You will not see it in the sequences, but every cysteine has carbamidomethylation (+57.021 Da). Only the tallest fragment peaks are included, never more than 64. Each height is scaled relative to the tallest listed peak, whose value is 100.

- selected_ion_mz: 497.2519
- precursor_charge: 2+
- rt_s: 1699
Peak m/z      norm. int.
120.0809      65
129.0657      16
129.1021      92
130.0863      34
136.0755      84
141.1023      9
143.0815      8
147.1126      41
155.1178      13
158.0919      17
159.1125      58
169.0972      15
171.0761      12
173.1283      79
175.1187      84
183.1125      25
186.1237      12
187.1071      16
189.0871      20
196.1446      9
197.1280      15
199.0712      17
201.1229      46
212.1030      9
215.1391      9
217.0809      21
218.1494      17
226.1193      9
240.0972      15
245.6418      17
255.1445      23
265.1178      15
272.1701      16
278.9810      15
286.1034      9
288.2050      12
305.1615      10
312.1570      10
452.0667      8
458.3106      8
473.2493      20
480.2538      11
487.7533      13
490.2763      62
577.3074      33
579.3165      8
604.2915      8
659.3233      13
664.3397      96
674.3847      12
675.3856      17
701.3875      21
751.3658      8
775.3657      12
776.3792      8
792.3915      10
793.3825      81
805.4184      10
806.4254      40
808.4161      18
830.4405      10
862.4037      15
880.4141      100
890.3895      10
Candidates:
1) LSESSPAFR - 99%
Formula: C43H68N12O15
Intensity explained: 52%
Cleavages seen: 6 of 8
Order not shown by the fragments: P6-F8
Peak identities:
mz,ion
175.1187,y1
490.2763,y4
245.6418,y4 2+
577.3074,y5
664.3397,y6
793.3825,y7
880.4141,y8
201.1229,b2
158.0919,y1-NH3
305.1615,y2-NH3
473.2493,y4-NH3
775.3657,y7-H2O
862.4037,y8-H2O
183.1125,b2-H2O
312.1570,b3-H2O
173.1283,a2
141.1023,PA-CO internal
169.0972,PA internal
189.0871,SE-CO internal
199.0712,SE-H2O internal
217.0809,SE internal
120.0809,imm F

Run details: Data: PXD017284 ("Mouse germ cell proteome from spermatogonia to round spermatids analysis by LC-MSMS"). The material is from Mus musculus. Proteins were subjected to digestion with trypsin. MS instrument: Q Exactive HF | fragmentation: HCD.